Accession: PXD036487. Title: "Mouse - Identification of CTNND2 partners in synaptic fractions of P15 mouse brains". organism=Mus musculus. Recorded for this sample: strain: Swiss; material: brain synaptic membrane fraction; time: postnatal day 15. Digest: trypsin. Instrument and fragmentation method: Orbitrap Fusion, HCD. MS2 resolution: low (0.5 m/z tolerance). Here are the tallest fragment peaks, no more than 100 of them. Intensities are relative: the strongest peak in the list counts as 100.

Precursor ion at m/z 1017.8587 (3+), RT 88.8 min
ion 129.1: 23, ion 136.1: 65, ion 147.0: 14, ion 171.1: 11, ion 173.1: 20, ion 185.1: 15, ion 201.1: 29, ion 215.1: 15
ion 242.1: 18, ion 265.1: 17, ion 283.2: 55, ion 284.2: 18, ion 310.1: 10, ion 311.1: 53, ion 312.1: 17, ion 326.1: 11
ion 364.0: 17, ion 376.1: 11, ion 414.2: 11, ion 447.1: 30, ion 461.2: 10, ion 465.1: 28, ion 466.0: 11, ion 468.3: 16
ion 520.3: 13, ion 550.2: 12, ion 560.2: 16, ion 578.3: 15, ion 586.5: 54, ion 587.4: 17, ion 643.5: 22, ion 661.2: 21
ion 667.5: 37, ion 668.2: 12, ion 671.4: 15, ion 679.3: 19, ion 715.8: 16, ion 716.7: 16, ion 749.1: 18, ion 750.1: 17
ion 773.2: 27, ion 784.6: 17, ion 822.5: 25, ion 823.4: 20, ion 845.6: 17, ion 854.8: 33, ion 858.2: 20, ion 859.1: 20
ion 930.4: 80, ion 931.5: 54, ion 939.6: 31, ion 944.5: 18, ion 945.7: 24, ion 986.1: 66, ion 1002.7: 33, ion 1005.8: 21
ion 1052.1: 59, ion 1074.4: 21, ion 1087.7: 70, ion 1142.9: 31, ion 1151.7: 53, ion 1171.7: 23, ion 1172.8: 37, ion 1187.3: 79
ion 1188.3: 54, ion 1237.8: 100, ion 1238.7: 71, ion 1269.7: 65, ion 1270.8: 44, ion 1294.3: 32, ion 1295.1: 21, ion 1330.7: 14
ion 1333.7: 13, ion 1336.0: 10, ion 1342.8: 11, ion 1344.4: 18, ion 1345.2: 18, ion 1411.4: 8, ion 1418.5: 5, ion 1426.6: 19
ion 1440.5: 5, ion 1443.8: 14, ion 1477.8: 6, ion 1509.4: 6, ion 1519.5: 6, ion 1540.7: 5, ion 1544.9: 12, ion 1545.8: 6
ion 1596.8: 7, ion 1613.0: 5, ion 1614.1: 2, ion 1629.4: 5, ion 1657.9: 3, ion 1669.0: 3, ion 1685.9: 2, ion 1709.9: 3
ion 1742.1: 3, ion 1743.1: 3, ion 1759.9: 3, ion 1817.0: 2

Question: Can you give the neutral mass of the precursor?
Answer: Neutral mass: 3050.554 Da; formula: (m/z − 1.00728) × 3.

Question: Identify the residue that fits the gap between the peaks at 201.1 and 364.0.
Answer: The observed gap, 162.9, agrees with the residue mass of tyrosine (Y), 163.1.

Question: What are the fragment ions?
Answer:
129.1,y1-H2O
136.1,Y immonium
147.0,y1
173.1,a2
201.1,b2
364.0,b3
447.1,b4-H2O
465.1,b4
466.0,b4+i
520.3,y4
550.2,a5
560.2,b5-H2O
578.3,b5
661.2,b6-H2O
679.3,b6
930.4,y8
931.5,y8+i
1002.7,y17(2+)
1052.1,y18(2+)
1087.7,y19(2+)
1151.7,y20(2+)
1172.8,y10
1187.3,y21(2+)
1237.8,y22(2+)
1269.7,y11
1270.8,y11+i
1294.3,y23(2+)
1345.2,y24(2+)
1426.6,y25(2+)
1540.7,b14
1613.0,y14
1614.1,y14+i
1742.1,y15
1743.1,y15+i

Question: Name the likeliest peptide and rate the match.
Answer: {"AEYTLTAQAVDFETNKPLEPPSEFIIK": 0.99}

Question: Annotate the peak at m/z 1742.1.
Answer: The peak at m/z 1742.1 comes from y15, that is, the last 15 residues (ETNKPLEPPSEFIIK), charge 1+.

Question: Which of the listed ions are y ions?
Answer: y1, y4, y8, y10, y11, y14, y15, y17, y18, y19, y20, y21, y22, y23, y24 and y25.